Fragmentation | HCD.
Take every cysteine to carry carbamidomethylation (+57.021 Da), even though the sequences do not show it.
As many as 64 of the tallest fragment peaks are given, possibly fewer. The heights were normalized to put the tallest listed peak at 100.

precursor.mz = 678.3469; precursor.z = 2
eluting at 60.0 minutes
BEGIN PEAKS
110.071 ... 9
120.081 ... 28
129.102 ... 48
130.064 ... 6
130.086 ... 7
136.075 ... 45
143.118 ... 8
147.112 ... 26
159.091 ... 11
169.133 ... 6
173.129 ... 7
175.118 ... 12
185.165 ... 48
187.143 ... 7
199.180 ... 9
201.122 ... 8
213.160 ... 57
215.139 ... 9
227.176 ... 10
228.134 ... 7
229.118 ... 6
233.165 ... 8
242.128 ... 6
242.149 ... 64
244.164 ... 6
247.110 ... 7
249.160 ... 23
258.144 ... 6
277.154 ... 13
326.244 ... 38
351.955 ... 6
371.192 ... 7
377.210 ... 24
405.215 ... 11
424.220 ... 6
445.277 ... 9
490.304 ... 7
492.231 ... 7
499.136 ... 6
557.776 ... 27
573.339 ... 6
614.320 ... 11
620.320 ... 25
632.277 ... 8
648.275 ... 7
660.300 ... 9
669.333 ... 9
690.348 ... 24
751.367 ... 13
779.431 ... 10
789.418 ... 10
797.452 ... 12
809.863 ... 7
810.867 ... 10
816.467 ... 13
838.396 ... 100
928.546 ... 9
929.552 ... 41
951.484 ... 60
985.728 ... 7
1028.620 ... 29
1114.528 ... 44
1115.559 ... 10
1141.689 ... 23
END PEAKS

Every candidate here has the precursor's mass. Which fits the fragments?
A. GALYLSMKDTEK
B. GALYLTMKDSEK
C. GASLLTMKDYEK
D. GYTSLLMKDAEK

Option A: GALYLSMKDTEK. Matched b and y fragment ions: 12 for A, 8 for B, 2 for C and 1 for D.

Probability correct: 99%
Assignments:
- 129.102: y(1)-18
- 130.086: y(1)-17
- 136.075: Y immonium
- 147.112: y(1)
- 173.129: int(LS-28)
- 201.122: int(LS)
- 242.149: b(3)
- 249.160: int(LY-28)
- 258.144: y(2)-18
- 277.154: int(LY)
- 377.210: y(3)
- 405.215: b(4)
- 424.220: b(8)-17(2+)
- 492.231: y(4)
- 557.776: y(9)(2+)
- 614.320: y(10)(2+)
- 620.320: y(5)
- 669.333: p-18(2+)
- 751.367: y(6)
- 838.396: y(7)
- 951.484: y(8)
- 1114.528: y(9)